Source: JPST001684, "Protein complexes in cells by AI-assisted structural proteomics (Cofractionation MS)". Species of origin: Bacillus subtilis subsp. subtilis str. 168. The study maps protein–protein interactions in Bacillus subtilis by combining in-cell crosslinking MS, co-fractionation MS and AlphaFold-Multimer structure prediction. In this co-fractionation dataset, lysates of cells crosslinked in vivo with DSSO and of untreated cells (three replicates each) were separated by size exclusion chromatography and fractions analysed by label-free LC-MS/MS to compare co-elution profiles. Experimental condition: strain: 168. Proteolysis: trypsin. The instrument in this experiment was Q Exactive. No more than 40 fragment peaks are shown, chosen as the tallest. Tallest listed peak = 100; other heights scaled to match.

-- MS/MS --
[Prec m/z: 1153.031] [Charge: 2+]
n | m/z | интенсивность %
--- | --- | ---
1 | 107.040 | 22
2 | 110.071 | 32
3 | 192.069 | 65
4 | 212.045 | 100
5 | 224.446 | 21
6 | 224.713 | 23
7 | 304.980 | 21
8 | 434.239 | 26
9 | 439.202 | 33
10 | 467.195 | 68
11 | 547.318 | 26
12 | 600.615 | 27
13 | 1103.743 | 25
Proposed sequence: ANSGHPGM(ox)PMGAAPMAYTLWTK (prob. 20%) or ANSGHPGMPMGAAPM(ox)AYTLWTK (prob. 20%) or ANSGHPGMPM(ox)GAAPMAYTLWTK (prob. 20%)
The peaks do not settle the modification site.
Measured neutral mass: 2304.047 Da
Marked peaks, assuming the first:
110.071 imm H
434.239 y3
439.202 a5
467.195 b5
547.318 y4